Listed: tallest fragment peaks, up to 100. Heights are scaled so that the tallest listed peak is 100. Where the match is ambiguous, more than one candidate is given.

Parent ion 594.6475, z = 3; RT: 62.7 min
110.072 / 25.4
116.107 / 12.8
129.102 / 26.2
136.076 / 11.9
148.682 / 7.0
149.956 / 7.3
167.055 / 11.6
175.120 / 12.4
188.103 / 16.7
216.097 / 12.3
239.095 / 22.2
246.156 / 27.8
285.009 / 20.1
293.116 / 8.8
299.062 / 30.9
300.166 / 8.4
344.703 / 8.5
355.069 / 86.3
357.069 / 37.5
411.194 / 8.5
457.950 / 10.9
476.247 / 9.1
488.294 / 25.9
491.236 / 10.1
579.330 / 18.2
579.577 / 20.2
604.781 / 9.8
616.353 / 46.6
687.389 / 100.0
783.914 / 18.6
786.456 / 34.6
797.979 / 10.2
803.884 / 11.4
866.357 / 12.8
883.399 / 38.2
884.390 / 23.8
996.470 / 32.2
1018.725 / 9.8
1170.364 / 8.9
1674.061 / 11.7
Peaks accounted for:
175.120	y1
246.156	y2
488.294	y3
616.353	y4
687.389	y5
786.456	y6
783.914	y13^2
216.097	b2
883.399	b8
996.470	b9
300.166	y4-17^2
866.357	b8-17
188.103	a2
110.072	immonium H
Sequence: NTSSHVQELVAQK[GG]AR (confidence 99%)
Chemical formula: C73H124N26O26
Calculated monoisotopic mass: 1780.9180 Da
Intensity explained: 48%
Protein: E3 ubiquitin-protein ligase RFWD3 (RFWD3, Q6PCD5)
Location: 571-585
Species: Homo sapiens
Order not fixed by the main ion series: N1-T2, S3-E8

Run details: The specimen is from Homo sapiens. Recorded for this sample: strain: HCT116; material: cells; health: colon carcinoma; treatment: untreated; dose: 0 M; time: 0 min; extract: di-Gly peptide enrichment of TUBE-captured ubiquitylated proteins. Digestion enzyme: trypsin. Measurements were performed with Q Exactive as the instrument.